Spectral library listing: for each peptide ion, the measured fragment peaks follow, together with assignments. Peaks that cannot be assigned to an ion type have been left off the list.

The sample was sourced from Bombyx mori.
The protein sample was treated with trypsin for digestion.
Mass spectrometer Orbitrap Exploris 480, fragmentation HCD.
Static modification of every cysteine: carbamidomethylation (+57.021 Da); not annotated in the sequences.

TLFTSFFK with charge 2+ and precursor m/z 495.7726
120.081 (32) <immonium F>
129.103 (5) <y1-H2O>
130.087 (3) <y1-NH3>
147.114 (8) <y1>
187.145 (100) <a2>
197.130 (2) <b2-H2O>
207.114 (2) <internal-SF-CO>
215.140 (15) <b2>
221.131 (2) <internal-FT-CO>
231.114 (2) <internal-FT-H2O>
235.110 (2) <internal-SF>
249.125 (3) <internal-FT>
267.150 (2) <internal-FF-CO>
276.172 (3) <y2-H2O>
294.183 (14) <y2>
295.146 (1) <internal-FF>
318.147 (10) <internal-FTS-H2O>
336.158 (4) <internal-FTS>
441.257 (5) <y3>
483.227 (2) <internal-FTSF>
528.284 (8) <y4>
629.333 (11) <y5>
758.386 (3) <y6-H2O>
776.404 (29) <y6>
889.491 (1) <y7>
Estimated confidence: 99%

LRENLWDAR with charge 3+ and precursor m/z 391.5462
157.110 (2) <y1-H2O>
158.094 (14) <y1-NH3>
159.093 (99) <immonium W>
175.120 (44) <y1>
229.132 (8) <y2-NH3>
246.158 (100) <y2>
253.167 (11) <b2-NH3>
265.624 (11) <y4-NH3^2>
270.194 (5) <b2>
344.157 (5) <y3-NH3>
361.186 (73) <y3>
371.243 (3) <a3>
399.238 (8) <b3>
485.287 (16) <a4>
496.257 (7) <b4-NH3>
513.282 (74) <b4>
547.267 (31) <y4>
598.371 (50) <a5>
609.344 (3) <b5-NH3>
626.367 (25) <b5>
Estimated confidence: 99%

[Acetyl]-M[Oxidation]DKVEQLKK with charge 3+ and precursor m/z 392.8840
129.103 (100) <y1-H2O>
130.087 (26) <y1-NH3>
147.114 (42) <y1>
162.059 (4) <a1>
190.054 (23) <b1>
241.083 (4) <b2-CH4SO>
258.111 (3) <b4-NH3^2>
275.210 (8) <y2>
369.177 (4) <b3-CH4SO>
371.554 (4) <precursor-CH4SO^3>
436.784 (4) <y7^2>
468.249 (5) <b4-CH4SO>
494.301 (6) <y8^2>
516.354 (4) <y4>
645.398 (9) <y5>
744.467 (9) <y6>
Estimated confidence: 99%

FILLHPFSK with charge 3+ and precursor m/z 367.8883
120.082 (100) <immonium F>
129.103 (8) <y1-H2O>
130.087 (4) <y1-NH3>
147.114 (5) <y1>
199.182 (20) <internal-IL-CO>
216.136 (3) <y2-H2O>
217.135 (5) <internal-PF-CO>
223.157 (2) <internal-LH-CO>
227.177 (6) <internal-IL>
233.166 (22) <a2>
234.147 (12) <y2>
235.121 (7) <internal-HP>
239.638 (2) <y4^2>
245.130 (4) <internal-PF>
251.152 (7) <internal-LH>
261.162 (4) <b2>
308.167 (6) <y5^2>
332.163 (3) <internal-PFS>
364.237 (10) <internal-LLH>
364.712 (2) <y6^2>
381.216 (8) <y3>
421.253 (2) <y7^2>
460.258 (3) <y4-H2O>
469.221 (2) <internal-HPFS>
478.269 (34) <y4>
597.318 (10) <y5-H2O>
615.328 (6) <y5>
728.414 (5) <y6>
Estimated confidence: 99%